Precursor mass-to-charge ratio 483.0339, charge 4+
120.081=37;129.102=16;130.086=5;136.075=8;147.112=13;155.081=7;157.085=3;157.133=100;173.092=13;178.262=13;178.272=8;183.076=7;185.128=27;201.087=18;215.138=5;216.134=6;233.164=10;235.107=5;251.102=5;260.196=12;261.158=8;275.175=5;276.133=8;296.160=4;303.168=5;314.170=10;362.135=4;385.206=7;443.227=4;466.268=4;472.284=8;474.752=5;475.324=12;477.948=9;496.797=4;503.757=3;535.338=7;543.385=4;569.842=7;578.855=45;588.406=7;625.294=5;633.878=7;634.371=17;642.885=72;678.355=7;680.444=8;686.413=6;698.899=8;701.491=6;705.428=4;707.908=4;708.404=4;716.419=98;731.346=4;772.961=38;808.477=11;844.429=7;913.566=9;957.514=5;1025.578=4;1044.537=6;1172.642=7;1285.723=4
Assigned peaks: 147.112 is y1 +K, 260.196 is y2 +I, 475.324 is y4 +SK, 588.406 is y5 +L, 701.491 is y6 +I, 913.566 is y8 +PD, 535.338 is y9^2+ +R, 578.855 is y10^2+ +S, 642.885 is y11^2+ +Q, 716.419 is y12^2+ +F, 477.948 is y12^3+, 772.961 is y13^2+ +L, 808.477 is y14^2+ +A, 185.128 is b2 +AI, 314.170 is b3 +E, 385.206 is b4 +A, 129.102 is y1-H2O, 130.086 is y1-NH3, 569.842 is y10-H2O^2+, 633.878 is y11-H2O^2+, 634.371 is y11-NH3^2+, 707.908 is y12-NH3^2+, 296.160 is b3-H2O, 157.133 is a2, 173.092 is internal EA-CO, 183.076 is internal EA-H2O, 201.087 is internal EA, 216.134 is internal SK, 233.164 is internal LF-CO, 261.158 is internal LF, 276.133 is internal FQ, 120.081 is F immonium, 708.404 is y12-NH3^2+ 13C
Potential peptides:
1. AIEALFQSRPDILSKIK (99%)
Formula: C88H149N23O25
Precursor mass error: -1.6 ppm
Bonds covered: 13 of 16
Protein match: Condensin complex subunit 3 (YCG1, Q06680)
Residues: 329-345
Residues whose order the peaks leave open: A1-I2, P10-D11, S14-K15

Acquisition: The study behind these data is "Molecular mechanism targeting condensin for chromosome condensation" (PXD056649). Taxon: Saccharomyces cerevisiae. The sample: material: recombinant Sgo1 (350-590) with Ycg1 (6-932, delta 499-555)-Brn1 (384-529); treatment: BS3 crosslinking; extract: gel band, trypsin digest. Cleaved with trypsin. What were the spectra measured on? Orbitrap Fusion Lumos.